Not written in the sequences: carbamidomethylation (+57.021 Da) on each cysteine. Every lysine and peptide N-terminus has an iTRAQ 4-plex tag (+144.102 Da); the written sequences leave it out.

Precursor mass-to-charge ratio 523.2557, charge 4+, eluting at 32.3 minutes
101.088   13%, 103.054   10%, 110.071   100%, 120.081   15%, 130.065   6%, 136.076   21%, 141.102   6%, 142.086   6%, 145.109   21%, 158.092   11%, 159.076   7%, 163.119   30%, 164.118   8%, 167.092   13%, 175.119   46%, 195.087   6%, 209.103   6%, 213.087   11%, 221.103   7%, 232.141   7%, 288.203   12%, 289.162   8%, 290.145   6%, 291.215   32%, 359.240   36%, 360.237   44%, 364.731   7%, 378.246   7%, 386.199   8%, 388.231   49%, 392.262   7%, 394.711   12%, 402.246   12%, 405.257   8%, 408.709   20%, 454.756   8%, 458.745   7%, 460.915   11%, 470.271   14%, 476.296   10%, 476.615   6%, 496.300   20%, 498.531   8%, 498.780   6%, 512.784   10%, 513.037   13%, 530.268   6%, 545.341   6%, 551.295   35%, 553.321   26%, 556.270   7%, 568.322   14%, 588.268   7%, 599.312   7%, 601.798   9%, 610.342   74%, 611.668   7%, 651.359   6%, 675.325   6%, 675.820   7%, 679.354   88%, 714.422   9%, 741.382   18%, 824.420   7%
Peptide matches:
1. SGVYQHVTGEM[Oxidation]MGGHAIR (very strong)
Mods: oxidation on M11
Chemical formula: C85[13C]3H140N27[15N]O27S2
Error: -0.9 ppm
Cleavages seen: 15 of 17
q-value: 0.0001
Protein match: Cathepsin B (CTSB, P07858)
Residues: 264-281
Measured neutral mass: 2088.994 Da
Residues the ladder does not order: T8-E10
Annotation: [(110.071, "imm. H"), (136.076, "imm. Y"), (145.109, "cleaved tag"), (158.092, "y1-17"), (159.076, "internal TG"), (167.092, "internal GH-28"), (175.119, "y1"), (195.087, "internal GH"), (209.103, "internal HA"), (232.141, "b1"), (288.203, "y2"), (289.162, "b2"), (359.240, "y3"), (360.237, "a3"), (388.231, "b3"), (408.709, "b6^2"), (496.300, "y4"), (551.295, "b4"), (553.321, "y5"), (556.270, "y11-64^2"), (588.268, "y11^2"), (601.798, "b10^2"), (610.342, "y6"), (651.359, "a5"), (679.354, "b5"), (741.382, "y7"), (824.420, "y8-64")]

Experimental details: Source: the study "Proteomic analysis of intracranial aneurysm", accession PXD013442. In terms of species, the sample is from Homo sapiens. The sample: material: brain vessel tissue; groups in itraq mix: control and three intracranial aneurysm subgroups (pooled). Protein digestion was performed with trypsin. Note that the data were acquired on LTQ Orbitrap with HCD fragmentation.